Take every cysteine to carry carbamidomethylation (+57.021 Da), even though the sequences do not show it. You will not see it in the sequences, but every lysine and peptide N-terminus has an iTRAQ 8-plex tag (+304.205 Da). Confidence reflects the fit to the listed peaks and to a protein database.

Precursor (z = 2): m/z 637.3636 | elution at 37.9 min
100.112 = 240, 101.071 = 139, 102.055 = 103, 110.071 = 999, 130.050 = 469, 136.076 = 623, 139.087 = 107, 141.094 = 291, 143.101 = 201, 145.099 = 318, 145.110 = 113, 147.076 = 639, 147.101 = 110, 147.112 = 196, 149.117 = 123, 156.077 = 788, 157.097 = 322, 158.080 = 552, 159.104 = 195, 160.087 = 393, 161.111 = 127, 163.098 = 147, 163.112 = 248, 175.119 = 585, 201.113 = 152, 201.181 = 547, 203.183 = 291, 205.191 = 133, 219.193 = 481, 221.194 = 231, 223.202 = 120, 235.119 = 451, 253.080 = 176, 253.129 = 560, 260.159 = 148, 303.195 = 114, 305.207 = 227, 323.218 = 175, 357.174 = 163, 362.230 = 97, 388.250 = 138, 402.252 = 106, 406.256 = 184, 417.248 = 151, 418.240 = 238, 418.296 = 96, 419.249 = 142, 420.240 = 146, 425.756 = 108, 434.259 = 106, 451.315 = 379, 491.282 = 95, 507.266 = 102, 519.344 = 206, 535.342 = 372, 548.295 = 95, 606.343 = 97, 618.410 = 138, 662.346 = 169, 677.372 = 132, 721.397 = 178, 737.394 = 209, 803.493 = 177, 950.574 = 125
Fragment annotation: 110.071 imm H; 156.077 y(1); 253.129 y(2); 235.119 y(2)-H2O; 519.344 b(2); 406.256 b(1); 803.493 b(5); 101.071 imm Q; 618.410 b(3)
Proposed sequence: TIVQGFAPH
Reliability: almost certain, 99%
Next best: none
PTMs: only the fixed ones | Chemical formula: C52[13C]7H92N15[15N]O15 | Explained intensity: 23% | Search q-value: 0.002 | Observed mass: 1272.713 Da | Specificity: one end was not made by the enzyme | Order not fixed by the main ion series: Q4-G5, F6-A7

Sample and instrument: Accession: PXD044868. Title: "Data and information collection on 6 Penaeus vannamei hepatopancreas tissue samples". The sample comes from Penaeus vannamei. Recorded for this sample: material: hepatopancreas; treatment: white spot syndrome virus infection; time: 12 h post infection. The protease used was trypsin. Acquisition was done on Q Exactive HF.